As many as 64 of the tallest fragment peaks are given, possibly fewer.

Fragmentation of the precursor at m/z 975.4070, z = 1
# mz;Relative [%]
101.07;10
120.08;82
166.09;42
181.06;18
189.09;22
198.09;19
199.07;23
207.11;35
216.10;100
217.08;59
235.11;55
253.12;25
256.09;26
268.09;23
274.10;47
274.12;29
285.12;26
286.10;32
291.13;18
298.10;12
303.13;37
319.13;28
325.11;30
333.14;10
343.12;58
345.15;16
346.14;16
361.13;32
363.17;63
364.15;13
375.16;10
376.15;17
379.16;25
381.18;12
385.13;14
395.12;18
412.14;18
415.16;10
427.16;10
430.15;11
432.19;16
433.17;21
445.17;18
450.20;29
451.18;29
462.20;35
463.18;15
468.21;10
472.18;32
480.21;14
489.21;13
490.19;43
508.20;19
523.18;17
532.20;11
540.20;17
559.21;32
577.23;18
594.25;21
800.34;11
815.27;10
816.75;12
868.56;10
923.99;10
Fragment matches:
101.07 → immonium Q
120.08 → immonium F
166.09 → y1
189.09 → a2
217.08 → b2
235.11 → y2-H2O
253.12 → y2
274.10 → b3
285.12 → int(SQS-H2O)
303.13 → int(SQS)
333.14 → a4
343.12 → b4-H2O
361.13 → b4
363.17 → y3-H2O
379.16 → int(GSFS)
381.18 → y3
450.20 → y4-H2O
451.18 → y4-NH3
468.21 → y4
480.21 → a5
490.19 → b5-H2O
508.20 → b5
577.23 → b6-H2O
Possible peptides:
1. SEGSFSQSF | very high, 99%
Mods: none | Elemental formula: C42H58N10O17 | Theoretical neutral mass: 974.3981 Da | Error: +1.6 ppm | Explained intensity: 48% | Order not fixed by the main ion series: S1-E2

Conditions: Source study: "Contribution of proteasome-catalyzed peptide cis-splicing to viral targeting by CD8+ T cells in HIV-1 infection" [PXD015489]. This sample is of Homo sapiens origin. Sample details: strain: C8166; material: T cell line cells; treatment: HIV-1 IIIB infection; extract: HLA class I-bound peptides (W6/32 immunoprecipitation). Digestion: none; peptides measured without protease treatment. The instrument in this experiment was Orbitrap Fusion Lumos.